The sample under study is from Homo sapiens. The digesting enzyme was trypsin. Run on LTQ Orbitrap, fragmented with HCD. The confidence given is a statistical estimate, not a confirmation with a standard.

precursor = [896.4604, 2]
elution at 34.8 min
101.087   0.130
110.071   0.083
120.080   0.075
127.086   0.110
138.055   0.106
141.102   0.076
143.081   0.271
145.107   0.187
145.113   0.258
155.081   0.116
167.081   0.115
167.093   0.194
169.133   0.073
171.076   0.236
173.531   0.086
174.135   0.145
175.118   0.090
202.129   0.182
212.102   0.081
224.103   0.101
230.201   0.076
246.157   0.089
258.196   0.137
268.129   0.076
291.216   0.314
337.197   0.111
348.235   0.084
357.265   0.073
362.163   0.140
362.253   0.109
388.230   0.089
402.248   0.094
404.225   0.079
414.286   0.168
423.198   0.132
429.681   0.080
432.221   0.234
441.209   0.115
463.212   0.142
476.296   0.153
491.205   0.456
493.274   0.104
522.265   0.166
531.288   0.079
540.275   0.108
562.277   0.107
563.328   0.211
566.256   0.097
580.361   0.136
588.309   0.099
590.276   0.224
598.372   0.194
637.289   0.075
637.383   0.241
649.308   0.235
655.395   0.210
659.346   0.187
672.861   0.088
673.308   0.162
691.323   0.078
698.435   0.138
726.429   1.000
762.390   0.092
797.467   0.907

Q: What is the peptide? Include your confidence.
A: (itraq4)-GC(cam)EVTPDVNISGQK(itraq4) 99%

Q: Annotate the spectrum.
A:
291.22: y1
476.30: y3
563.33: y4
202.13: b1
362.16: b2
491.21: b3
590.28: b4
691.32: b5
402.25: y2-NH3
673.31: b5-H2O
174.14: a1
463.21: a3
562.28: a4